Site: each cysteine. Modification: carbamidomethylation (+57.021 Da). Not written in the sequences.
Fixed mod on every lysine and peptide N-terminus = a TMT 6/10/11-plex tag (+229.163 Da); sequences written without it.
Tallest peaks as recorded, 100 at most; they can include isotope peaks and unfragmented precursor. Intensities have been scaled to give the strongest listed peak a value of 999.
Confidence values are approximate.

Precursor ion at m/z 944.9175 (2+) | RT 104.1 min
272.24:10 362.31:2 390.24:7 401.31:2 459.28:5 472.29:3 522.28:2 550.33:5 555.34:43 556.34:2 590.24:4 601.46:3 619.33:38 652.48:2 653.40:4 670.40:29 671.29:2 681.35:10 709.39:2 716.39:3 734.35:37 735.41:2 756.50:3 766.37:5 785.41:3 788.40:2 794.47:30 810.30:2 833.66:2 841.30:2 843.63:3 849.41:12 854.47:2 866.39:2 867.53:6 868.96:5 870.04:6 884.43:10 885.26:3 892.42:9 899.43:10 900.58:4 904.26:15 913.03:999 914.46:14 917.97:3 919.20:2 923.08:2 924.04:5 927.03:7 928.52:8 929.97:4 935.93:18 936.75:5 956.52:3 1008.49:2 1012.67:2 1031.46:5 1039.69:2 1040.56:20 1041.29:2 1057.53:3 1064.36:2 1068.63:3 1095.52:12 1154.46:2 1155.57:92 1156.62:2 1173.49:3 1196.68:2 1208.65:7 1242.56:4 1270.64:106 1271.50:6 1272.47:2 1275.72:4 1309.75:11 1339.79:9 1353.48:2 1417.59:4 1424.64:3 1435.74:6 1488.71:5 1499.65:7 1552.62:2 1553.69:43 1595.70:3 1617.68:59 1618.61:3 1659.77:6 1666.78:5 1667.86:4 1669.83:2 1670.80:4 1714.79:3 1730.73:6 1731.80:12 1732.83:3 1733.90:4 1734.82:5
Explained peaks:
619.33 → y5
734.35 → y6
670.40 → y11^2
794.47 → b4
1155.57 → b7
1270.64 → b8
1617.68 → b11
735.41 → y6 M+1
1156.62 → b7 M+1
1271.50 → b8 M+1
1618.61 → b11 M+1
Potential peptides:
  CCMLFVDDM[Oxidation]AEPR	secure
Chemical formula: C75[13C]4H126N19[15N]O25S4
Precursor mass error: +0.7 ppm
Matched intensity: 21%
Protein match: Cell cycle and apoptosis regulator protein 2 (CCAR2, Q8N163)
Organism: Homo sapiens
Observed mass: 1887.820 Da
Order not fixed by the main ion series: C1-C2, M3-L4, F5-D7, M9-E11, P12-R13

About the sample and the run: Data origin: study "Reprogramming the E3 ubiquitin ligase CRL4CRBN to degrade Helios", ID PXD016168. Material from Homo sapiens was analysed. Sample details: run type: fraction series; strain: Jurkat; material: cells; health: T-cell acute lymphoblastic leukemia cell line; time: 4 hours; tmt channels: vehicle (DMSO) x3, ALV1 1 µM, ALV2 1 µM; fraction: 14. Digestion was done with trypsin. MS instrument: Orbitrap Fusion Lumos | fragmentation: CID. Fragments were measured at unit resolution, so match them within 0.5 m/z.